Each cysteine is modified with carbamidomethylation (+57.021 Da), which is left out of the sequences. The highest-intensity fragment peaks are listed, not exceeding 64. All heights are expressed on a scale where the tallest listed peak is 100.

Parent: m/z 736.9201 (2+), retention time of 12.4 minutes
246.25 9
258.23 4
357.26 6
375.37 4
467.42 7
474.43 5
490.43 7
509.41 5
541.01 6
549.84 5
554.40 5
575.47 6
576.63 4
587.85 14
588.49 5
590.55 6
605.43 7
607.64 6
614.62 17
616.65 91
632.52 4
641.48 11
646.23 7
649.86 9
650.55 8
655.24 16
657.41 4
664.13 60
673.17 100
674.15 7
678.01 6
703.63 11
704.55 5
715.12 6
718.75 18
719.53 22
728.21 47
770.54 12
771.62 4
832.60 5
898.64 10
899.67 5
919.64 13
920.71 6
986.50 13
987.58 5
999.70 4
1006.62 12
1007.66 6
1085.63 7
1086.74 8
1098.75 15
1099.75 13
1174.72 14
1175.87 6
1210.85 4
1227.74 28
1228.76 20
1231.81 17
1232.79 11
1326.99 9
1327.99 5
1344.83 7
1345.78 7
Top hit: KLGPASSEKTVEVK (confidence 99%)
Mods: none | Elemental formula: C64H113N17O22 | Share of listed intensity explained: 76% | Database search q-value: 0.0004 | Protein match: Uncharacterized lipoprotein YcdA (ycdA, O34538) | Location: 313-326 | Protein's organism: Bacillus subtilis | Precursor neutral mass: 1471.826 Da
Fragment matches: [(246.25, "y2"), (357.26, "y3-H2O"), (375.37, "y3"), (467.42, "b5"), (474.43, "y4"), (554.40, "b6"), (575.47, "y5"), (587.85, "y11++"), (614.62, "b12++"), (616.65, "y12++"), (641.48, "b7"), (664.13, "b13++ or y13-H2O++"), (673.17, "y13++"), (703.63, "y6"), (704.55, "y6 isotope"), (728.21, "p-H2O++"), (770.54, "b8"), (771.62, "b8 isotope"), (832.60, "y7"), (898.64, "b9"), (899.67, "b9 isotope"), (919.64, "y8"), (920.71, "y8 isotope"), (999.70, "b10"), (1006.62, "y9"), (1007.66, "y9 isotope"), (1098.75, "b11"), (1099.75, "b11 isotope"), (1174.72, "y11"), (1175.87, "y11 isotope"), (1210.85, "b12-NH3"), (1227.74, "b12"), (1228.76, "b12 isotope"), (1231.81, "y12"), (1232.79, "y12 isotope"), (1326.99, "b13"), (1327.99, "b13 isotope"), (1344.83, "y13"), (1345.78, "y13 isotope")]

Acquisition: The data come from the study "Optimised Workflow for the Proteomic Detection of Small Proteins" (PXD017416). The sample is from Bacillus subtilis subsp. subtilis str. 168. Conditions of this sample: strain: 168 trp+; material: cells (intracellular proteins); extract: Arg-C digest; method: LTQ Orbitrap Elite, CID. How were the ions fragmented? By CID. Fragment tolerance: 0.5 m/z.